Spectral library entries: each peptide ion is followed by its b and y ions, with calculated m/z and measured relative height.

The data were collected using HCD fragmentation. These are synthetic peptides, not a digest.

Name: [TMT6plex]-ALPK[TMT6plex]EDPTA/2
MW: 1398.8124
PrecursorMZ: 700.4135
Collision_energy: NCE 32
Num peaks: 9
288.155 2 y_3
301.207 5 b_1
414.291 7 b_2
499.326 3 b_5^2+
556.839 100 b_6^2+
655.890 3 b_8^2+
986.536 4 y_7
1099.620 1 y_8
1112.672 1 b_6

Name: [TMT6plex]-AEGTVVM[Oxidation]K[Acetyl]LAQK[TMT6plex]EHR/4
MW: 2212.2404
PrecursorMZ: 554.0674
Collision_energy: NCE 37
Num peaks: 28
156.593 1 y_2^2+
175.119 22 y_1
301.207 5 b_1
312.178 30 y_2
370.891 1 y_7^3+
399.743 5 y_4^2+
427.593 2 y_8^3+
430.250 10 b_2
441.220 3 y_3
463.772 12 y_5^2+
476.605 7 y_9^3+
487.271 16 b_3
499.291 75 y_6^2+
509.627 7 y_10^3+
552.302 1 b_8^2+
555.833 76 y_7^2+
588.319 100 b_4
640.885 79 y_8^2+
644.363 2 b_10^2+
687.387 92 b_5
714.403 47 y_9^2+
763.937 16 y_10^2+
786.456 20 b_6
798.478 1 y_4
813.472 1 y_11^2+
933.491 5 b_7
997.574 3 y_6
1110.658 2 y_7

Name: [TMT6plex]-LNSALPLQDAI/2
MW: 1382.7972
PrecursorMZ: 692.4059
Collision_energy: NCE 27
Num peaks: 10
132.102 2 y_1
203.139 2 y_2
318.166 2 y_3
446.225 3 y_4
615.366 11 b_4
656.361 19 y_6
728.450 100 b_5
938.587 16 b_7
1066.646 5 b_8
1181.673 3 b_9

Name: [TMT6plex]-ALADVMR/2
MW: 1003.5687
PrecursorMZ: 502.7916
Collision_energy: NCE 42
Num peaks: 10
175.119 65 y_1
301.207 21 b_1
306.159 5 y_2
405.228 44 y_3
414.291 17 b_2
485.328 13 b_3
591.292 4 y_5
600.355 100 b_4
699.424 12 b_5
704.376 7 y_6

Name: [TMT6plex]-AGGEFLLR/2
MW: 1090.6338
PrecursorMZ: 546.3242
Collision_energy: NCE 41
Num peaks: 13
175.119 93 y_1
288.203 7 y_2
301.207 13 b_1
358.229 4 b_2
401.287 5 y_3
415.250 12 b_3
544.293 96 b_4
548.355 22 y_4
677.398 2 y_5
691.361 100 b_5
734.420 4 y_6
791.441 17 y_7
804.445 34 b_6

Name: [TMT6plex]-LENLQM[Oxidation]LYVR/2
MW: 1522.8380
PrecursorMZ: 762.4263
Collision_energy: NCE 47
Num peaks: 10
175.119 84 y_1
274.187 13 y_2
343.254 43 b_1
437.251 10 y_3
472.297 52 b_2
550.335 14 y_4
586.340 100 b_3
699.424 36 b_4
827.482 29 b_5
974.518 2 b_6

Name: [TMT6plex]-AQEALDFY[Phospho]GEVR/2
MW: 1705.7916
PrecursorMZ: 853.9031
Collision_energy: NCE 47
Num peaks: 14
175.119 100 y_1
274.187 79 y_2
301.207 72 b_1
429.266 49 b_2
460.251 9 y_4
558.308 63 b_3
629.346 41 b_4
703.281 2 y_5
742.430 10 b_5
850.349 16 y_6
857.457 40 b_6
965.376 2 y_7
1004.525 3 b_7
1149.498 1 y_9